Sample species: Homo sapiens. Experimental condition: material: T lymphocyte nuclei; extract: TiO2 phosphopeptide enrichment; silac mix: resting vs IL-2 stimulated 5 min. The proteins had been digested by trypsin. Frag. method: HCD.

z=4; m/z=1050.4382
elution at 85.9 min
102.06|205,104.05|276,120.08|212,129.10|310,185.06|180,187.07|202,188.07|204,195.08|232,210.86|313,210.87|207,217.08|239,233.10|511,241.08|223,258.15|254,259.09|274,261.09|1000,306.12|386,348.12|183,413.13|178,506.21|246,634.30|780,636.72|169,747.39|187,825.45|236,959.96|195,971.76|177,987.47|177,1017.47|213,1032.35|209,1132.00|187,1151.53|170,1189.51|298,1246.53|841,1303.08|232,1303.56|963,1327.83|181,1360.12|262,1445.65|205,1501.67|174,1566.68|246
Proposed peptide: MESEGGADDSAEEGDLLDDDDNEDRGDDQLELIKDDEK picked at isotope +1 (confidence 0.50)
Explained peaks:
102.06|205 <imm E>,104.05|276 <imm M>,120.08|212 <unknown>,129.10|310 <y(1)-18>,185.06|180 <unknown>,187.07|202 <internal-EG>,188.07|204 <unknown>,195.08|232 <unknown>,210.86|313 <unknown>,210.87|207 <unknown>,217.08|239 <internal-ES>,233.10|511 <a(2)>,241.08|223 <internal-EE-18>,258.15|254 <y(2)-18>,259.09|274 <internal-EE>,261.09|1000 <b(2)>,306.12|386 <unknown>,348.12|183 <b(3)>,413.13|178 <unknown>,506.21|246 <y(4)>,634.30|780 <y(5)>,636.72|169 <unknown>,747.39|187 <y(6)>,825.45|236 <unknown>,959.96|195 <unknown>,971.76|177 <unknown>,987.47|177 <unknown>,1017.47|213 <unknown>,1032.35|209 <b(11)-18>,1132.00|187 <unknown>,1151.53|170 <unknown>,1189.51|298 <unknown>,1246.53|841 <y(21)^2+>,1303.08|232 <y(22)^2+>,1303.56|963 <unknown>,1327.83|181 <unknown>,1360.12|262 <unknown>,1445.65|205 <y(25)^2+>,1501.67|174 <y(26)-17^2+>,1566.68|246 <unknown>